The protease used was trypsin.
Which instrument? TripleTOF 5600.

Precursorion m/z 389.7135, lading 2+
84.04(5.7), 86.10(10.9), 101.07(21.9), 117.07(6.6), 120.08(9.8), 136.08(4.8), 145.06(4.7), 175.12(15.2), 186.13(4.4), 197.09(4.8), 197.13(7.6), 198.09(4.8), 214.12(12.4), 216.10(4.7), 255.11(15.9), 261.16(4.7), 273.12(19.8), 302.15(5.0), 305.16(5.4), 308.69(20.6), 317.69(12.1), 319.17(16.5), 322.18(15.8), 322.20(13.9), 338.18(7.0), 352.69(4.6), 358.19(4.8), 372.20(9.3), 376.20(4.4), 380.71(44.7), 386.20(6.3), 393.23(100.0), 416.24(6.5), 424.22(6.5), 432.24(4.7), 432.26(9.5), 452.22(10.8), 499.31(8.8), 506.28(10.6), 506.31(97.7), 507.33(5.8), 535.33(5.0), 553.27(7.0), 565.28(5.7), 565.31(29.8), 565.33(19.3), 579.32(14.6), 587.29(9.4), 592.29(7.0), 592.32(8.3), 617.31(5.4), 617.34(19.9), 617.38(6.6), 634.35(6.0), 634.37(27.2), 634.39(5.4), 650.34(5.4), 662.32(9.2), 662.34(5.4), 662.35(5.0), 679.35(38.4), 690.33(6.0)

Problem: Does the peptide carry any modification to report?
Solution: No modification to report.

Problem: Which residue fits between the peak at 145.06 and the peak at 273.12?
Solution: Subtraction gives 128.06, which matches the residue mass of glutamine (Q) (128.06).

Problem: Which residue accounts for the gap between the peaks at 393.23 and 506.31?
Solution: The difference is 113.08, which corresponds to leucine or isoleucine (L/I), residue mass 113.08.

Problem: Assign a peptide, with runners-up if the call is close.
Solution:
1) GSQIAFR | secure

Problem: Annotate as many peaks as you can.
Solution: {"y(1)": 175.12, "y(2)": 322.18, "y(3)": 393.23, "y(4)": 506.31, "y(5)": 634.37, "y(5) 2+": 317.69, "b(2)": 145.06, "b(3)": 273.12, "b(4)": 386.20, "y(2)-NH3": 305.16, "y(3)-NH3": 376.20, "y(5)-NH3": 617.34, "y(6)-NH3 2+": 352.69, "b(3)-H2O": 255.11, "b(6)-NH3": 587.29, "precursor-H2O 2+": 380.71, "internal-SQ": 216.10, "imm(Q-NH3)": 84.04, "imm(L/I)": 86.10, "imm(Q)": 101.07, "imm(F)": 120.08}

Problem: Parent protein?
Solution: DBH-like monooxygenase protein 1 (MOXD1, Q6UVY6), residues 45 to 51.